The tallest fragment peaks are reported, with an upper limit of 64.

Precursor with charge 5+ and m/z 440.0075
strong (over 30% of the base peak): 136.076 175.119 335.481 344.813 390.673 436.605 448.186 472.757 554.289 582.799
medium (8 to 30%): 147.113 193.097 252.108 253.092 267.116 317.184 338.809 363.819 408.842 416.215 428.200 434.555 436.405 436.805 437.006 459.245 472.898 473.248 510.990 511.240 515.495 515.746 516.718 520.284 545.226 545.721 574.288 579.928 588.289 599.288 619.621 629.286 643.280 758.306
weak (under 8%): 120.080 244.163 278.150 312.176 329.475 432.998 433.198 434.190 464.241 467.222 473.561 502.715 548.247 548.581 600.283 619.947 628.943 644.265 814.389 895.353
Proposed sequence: HNERQDDHGYISREFHR
Estimated confidence: 99%
PTMs: none | Elemental formula: C92H134N34O30 | Share of listed intensity explained: 64% | Bond coverage: 12 of 16 | Source protein: Alpha-crystallin A chain (CRYAA, P02470) | Species: Bos taurus | Order not shown by the fragments: H1-N2, E3-Q5, S12-R13
Ions assigned:
175.119,y1 +R
312.176,y2 +H
459.245,y3 +F
588.289,y4 +E
416.215,y6^2+ +SR
472.757,y7^2+ +I
554.289,y8^2+ +Y
582.799,y9^2+ +G
434.555,y10^3+ +H
472.898,y11^3+ +D
511.240,y12^3+ +D
252.108,b2 +HN
390.673,b6^2+
448.186,b7^2+ +D
516.718,b8^2+ +H
344.813,b8^3+
545.226,b9^2+ +G
363.819,b9^3+
579.928,b14^3+
814.389,y6-NH3
464.241,y7-NH3^2+
574.288,y9-NH3^2+
436.405,parent-H2O^5+
436.605,parent-NH3^5+
253.092,internal-DH
520.284,internal-YISR
120.080,imm(F)
136.076,imm(Y)
436.805,parent-NH3^5+ iso1
437.006,parent-NH3^5+ iso2

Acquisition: The sample is from Bos taurus. The study characterises proteins that may form the extracellular diffusion barrier in the bovine lens. Three regions of the lens cortex, defined by dye penetration, were isolated by laser capture microdissection. Soluble and insoluble protein fractions from each region were compared by quantitative proteomics. Sample conditions: material: lens cortex (laser capture microdissected). Digestion protease: trypsin. Instrument used: Q Exactive Plus. Fragmentation used: HCD.